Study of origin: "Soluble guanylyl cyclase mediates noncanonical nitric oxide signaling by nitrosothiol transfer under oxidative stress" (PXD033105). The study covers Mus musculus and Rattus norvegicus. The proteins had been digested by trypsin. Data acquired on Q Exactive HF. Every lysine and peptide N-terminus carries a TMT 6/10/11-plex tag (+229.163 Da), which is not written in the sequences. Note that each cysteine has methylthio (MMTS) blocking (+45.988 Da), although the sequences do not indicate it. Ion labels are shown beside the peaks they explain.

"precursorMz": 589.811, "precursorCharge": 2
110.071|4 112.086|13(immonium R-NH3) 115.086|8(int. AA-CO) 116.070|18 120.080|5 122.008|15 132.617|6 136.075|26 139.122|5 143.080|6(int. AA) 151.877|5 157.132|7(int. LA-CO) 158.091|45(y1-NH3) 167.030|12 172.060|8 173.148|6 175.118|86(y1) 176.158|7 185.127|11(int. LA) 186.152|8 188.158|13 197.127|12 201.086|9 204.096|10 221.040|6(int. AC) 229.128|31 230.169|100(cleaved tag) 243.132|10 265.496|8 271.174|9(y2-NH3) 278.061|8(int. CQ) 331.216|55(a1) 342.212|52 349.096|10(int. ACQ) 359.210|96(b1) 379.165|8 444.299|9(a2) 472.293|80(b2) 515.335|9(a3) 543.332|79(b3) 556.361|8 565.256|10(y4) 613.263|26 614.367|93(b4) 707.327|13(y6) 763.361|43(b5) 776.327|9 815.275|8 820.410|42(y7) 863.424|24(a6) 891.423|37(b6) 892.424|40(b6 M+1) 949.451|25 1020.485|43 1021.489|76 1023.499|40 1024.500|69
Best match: ELAACQLR
How sure: 0.99
Could also be: -
Modifications: only the fixed ones | Share of listed intensity explained: 62% | Bonds covered: 7 of 7 | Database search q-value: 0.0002